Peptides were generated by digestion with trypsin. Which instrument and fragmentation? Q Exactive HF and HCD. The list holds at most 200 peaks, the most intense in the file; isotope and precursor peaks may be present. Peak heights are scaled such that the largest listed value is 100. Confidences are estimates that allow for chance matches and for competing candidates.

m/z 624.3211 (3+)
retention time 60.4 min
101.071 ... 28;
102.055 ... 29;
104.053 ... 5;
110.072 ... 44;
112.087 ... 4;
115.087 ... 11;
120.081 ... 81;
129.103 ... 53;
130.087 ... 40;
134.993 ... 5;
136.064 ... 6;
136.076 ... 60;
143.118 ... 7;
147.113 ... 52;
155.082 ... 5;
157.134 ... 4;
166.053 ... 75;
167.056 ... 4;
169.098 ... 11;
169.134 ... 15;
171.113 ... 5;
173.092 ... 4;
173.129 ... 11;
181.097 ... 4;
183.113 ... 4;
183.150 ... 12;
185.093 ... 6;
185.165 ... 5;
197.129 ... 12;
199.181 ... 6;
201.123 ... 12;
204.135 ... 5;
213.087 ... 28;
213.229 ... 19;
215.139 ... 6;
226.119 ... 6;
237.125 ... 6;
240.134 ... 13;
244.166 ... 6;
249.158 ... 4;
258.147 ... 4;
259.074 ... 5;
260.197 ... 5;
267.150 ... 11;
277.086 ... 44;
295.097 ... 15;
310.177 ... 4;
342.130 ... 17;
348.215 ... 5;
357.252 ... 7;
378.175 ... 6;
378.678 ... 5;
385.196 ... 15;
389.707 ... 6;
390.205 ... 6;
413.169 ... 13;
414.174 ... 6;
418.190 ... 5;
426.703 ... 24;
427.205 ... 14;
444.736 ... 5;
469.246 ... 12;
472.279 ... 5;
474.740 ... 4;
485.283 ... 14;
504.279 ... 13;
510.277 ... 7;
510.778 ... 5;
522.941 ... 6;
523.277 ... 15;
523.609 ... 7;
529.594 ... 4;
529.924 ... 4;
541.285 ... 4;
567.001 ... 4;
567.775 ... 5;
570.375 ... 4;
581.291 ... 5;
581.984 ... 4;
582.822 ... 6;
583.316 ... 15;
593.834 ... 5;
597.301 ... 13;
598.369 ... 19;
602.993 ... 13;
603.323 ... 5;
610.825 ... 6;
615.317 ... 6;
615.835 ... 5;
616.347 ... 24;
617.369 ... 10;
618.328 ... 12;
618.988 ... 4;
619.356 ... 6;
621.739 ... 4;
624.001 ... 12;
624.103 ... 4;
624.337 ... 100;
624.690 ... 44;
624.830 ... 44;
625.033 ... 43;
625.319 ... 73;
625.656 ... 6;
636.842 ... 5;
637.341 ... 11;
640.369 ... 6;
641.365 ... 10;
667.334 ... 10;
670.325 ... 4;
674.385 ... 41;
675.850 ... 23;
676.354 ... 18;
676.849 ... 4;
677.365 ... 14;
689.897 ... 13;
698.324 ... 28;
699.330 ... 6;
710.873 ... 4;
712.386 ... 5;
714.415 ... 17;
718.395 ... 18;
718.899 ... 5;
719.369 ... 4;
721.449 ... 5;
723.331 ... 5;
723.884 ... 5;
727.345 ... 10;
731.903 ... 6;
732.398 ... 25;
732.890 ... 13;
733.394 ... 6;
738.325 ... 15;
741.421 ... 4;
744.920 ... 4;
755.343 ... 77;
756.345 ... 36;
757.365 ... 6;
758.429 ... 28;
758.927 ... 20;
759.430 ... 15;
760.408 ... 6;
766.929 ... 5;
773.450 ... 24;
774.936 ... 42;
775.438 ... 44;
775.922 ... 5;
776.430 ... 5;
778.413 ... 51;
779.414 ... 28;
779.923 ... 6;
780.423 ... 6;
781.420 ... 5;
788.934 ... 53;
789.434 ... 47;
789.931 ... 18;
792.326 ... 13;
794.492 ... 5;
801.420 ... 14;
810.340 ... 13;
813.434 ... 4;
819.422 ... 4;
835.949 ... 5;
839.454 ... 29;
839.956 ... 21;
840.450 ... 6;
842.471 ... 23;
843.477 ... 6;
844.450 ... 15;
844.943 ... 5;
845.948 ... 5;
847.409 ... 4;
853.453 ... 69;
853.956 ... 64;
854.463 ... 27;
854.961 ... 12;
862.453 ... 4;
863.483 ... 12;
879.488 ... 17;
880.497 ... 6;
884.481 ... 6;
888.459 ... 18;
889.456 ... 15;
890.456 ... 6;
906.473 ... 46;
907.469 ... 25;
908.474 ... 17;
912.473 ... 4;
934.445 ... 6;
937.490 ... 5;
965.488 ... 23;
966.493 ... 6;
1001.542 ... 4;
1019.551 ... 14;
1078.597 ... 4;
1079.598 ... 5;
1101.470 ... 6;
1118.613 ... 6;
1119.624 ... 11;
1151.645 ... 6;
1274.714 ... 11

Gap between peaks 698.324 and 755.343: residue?
The gap amounts to 57.019; the matching residue is glycine (G) at residue mass 57.021.

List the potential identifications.
NNRPSEGPLQTRLLEM[Oxidation] (99%)

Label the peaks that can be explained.
y1 +M[Oxidation] = 166.053, y2 +E = 295.097, y6 = 778.413, y6^2 = 389.707, y7 +Q = 906.473, y8 +L = 1019.551, y8^2 = 510.277, b3 +NNR = 385.196, b6 +PSE = 698.324, b7 +G = 755.343, b7^2 = 378.175, b8^2 +P = 426.703, b9 +L = 965.488, b12^2 +QTR = 675.850, b13^2 +L = 732.398, b14^2 +L = 788.934, b15^2 +E = 853.453, y2-H2O = 277.086, y6-CH4SO = 714.415, y6-H2O = 760.408, y7-CH4SO = 842.471, y7-H2O = 888.459, y7-H2O^2 = 444.736, y8-H2O = 1001.542, y14-NH3^2 = 813.434, b7-NH3 = 738.325, b8-NH3^2 = 418.190, b12-NH3^2 = 667.334, b13-NH3^2 = 723.884, b15-H2O^2 = 844.450, a6 = 670.325, a7 = 727.345, a9 = 937.490, internal-PSEGPL = 581.291, immonium Q = 101.071, immonium E = 102.055, immonium M = 104.053, immonium R-NH3 = 112.087, y1 iso1 = 167.056, b7^2 iso1 = 378.678, y6^2 iso1 = 390.205, b8^2 iso1 = 427.205, y8^2 iso1 = 510.778, b12^2 iso1 = 676.354, b12^2 iso2 = 676.849, b6 iso1 = 699.330, b7 iso1 = 756.345, y6 iso1 = 779.414, y6 iso2 = 780.423, y6 iso3 = 781.420, b14^2 iso1 = 789.434, b14^2 iso2 = 789.931, y7-CH4SO iso1 = 843.477, b15^2 iso1 = 853.956, b15^2 iso2 = 854.463, b15^2 iso3 = 854.961, y7-H2O iso1 = 889.456, y7-H2O iso2 = 890.456, y7 iso1 = 907.469, y7 iso2 = 908.474, b9 iso1 = 966.493

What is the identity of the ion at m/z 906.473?
The annotation at m/z 906.473 is y7, which stands for the last 7 residues (QTRLLEM), charge 1+.

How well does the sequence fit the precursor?
That is an error of +2.5 ppm, since the calculated m/z is 624.3195.